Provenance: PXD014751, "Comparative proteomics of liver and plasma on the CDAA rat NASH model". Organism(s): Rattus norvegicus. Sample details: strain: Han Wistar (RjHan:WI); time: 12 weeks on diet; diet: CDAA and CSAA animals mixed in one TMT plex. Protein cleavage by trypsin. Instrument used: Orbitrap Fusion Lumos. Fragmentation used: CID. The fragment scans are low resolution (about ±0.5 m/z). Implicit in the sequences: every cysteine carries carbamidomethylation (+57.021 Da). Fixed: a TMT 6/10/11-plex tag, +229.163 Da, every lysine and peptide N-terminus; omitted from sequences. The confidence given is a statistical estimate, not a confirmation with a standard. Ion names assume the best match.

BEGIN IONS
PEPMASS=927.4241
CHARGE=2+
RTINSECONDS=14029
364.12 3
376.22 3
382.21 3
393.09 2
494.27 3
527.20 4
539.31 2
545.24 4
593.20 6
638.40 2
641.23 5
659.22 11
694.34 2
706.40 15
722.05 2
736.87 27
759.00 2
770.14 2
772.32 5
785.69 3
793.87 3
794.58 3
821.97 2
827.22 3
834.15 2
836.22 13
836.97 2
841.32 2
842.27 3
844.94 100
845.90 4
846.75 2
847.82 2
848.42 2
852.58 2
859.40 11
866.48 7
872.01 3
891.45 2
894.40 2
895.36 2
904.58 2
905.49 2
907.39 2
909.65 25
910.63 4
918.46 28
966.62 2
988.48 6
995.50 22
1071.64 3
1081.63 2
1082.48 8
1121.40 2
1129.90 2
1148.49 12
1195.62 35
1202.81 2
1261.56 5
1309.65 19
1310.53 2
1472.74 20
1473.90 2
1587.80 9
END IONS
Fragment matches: 382.21 is y3 +DTF; 545.24 is y4 +Y; 659.22 is y5 +N; 772.32 is y6 +L; 859.40 is y7 +S; 988.48 is y8 +E; 1148.49 is y9 +C; 1261.56 is y10 +L; 593.20 is b3 +ESF; 706.40 is b4 +L; 866.48 is b5 +C; 995.50 is b6 +E; 1082.48 is b7 +S; 1195.62 is b8 +L; 1309.65 is b9 +N; 1472.74 is b10 +Y; 1587.80 is b11 +D; 364.12 is y3-H2O; 527.20 is y4-H2O; 641.23 is y5-H2O; 848.42 is b5-H2O; 918.46 is prec-H2O++; 1310.53 is b9 iso1; 1473.90 is b10 iso1
Proposed sequence: ESFLCESLNYDTF, 99%
PTMs: only the fixed ones | Formula: C80[13C]4H121N16[15N]O28S | Theoretical neutral mass: 1852.8392 Da | Error: -3.0 ppm | Matched intensity: 50% | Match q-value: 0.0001 | Cleavage: one end was not made by the enzyme